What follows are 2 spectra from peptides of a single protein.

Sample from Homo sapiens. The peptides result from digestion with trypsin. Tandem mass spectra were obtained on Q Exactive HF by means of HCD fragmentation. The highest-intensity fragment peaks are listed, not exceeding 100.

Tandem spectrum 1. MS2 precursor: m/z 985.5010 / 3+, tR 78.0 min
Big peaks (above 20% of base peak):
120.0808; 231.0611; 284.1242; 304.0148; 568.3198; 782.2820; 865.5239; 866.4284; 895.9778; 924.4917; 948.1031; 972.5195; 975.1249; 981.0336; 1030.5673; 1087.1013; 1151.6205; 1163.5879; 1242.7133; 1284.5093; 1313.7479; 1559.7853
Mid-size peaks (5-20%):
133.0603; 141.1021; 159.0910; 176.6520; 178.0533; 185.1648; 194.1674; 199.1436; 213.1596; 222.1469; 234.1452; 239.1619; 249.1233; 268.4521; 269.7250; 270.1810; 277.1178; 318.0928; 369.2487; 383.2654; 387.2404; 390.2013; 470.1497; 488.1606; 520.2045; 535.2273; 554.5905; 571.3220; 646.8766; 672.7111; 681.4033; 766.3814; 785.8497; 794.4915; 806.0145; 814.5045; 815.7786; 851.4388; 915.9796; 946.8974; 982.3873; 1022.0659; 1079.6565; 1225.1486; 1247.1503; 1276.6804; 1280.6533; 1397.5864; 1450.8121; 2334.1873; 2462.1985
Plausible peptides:
  DN[+0.9840]SSTFELVLGPDQHAYTLALLGNHLK, probability 98%
Matched peaks: y17(2+) at 924.49; y18(2+) at 981.03; y19(2+) at 1030.57; y16(2+) at 895.98; y20(2+) at 1087.10; y12 at 1313.75; y11 at 1242.71; b2 at 231.06; y5 at 568.32; y8 at 865.52; y18-NH3(2+) at 972.52; imm F at 120.08; y21(2+) at 1151.62; b7 at 782.28; y10 at 1079.66; y17-NH3(2+) at 915.98; b5-H2O at 488.16; int(LVLG) at 383.27; y6 at 681.40; int(LV) at 213.16; y7 at 794.49; y13 at 1450.81; b3 at 318.09; int(FEL) at 390.20; int(FE) at 277.12; int(TF) at 249.12; int(VLG) at 270.18; int(LV-CO) at 185.16

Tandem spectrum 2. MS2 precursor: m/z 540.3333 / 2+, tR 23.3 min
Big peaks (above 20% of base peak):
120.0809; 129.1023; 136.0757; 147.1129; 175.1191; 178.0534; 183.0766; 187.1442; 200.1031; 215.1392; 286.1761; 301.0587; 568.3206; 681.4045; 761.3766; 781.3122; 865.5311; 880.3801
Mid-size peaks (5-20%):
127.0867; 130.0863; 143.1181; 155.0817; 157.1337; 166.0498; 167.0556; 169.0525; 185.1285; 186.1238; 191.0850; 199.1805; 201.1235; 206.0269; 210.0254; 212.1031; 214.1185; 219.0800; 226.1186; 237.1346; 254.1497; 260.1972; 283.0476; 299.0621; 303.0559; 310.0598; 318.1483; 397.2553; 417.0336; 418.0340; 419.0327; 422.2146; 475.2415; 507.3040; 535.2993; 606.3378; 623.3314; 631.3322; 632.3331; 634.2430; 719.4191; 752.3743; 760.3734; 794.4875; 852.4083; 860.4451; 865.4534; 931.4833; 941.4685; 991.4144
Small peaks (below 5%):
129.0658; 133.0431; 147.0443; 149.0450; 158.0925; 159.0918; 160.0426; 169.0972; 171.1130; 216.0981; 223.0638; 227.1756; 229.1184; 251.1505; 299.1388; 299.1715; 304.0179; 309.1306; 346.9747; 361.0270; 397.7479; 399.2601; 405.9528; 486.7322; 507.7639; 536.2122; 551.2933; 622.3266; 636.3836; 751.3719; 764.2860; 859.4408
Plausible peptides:
  TLALLGNHLK, probability 99%
Matched peaks: a2 at 187.14; b2 at 215.14; y1-H2O at 129.10; y8 at 865.53; b3 at 286.18; y5 at 568.32; y6 at 681.40; y1 at 147.11; y1-NH3 at 130.09; y7 at 794.49; y2 at 260.20; int(LGNH) at 422.21; y3 at 397.26; int(GNH) at 309.13; b4 at 399.26; y5-NH3 at 551.29; y7(2+) at 397.75

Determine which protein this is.
Inactive protein-arginine deiminase type-6 (PADI6, Q6TGC4).

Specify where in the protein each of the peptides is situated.
DNSSTFELVLGPDQHAYTLALLGNHLK (228-254), TLALLGNHLK (245-254).

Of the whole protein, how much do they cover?
Coverage by residue: 27 of 694 (4%).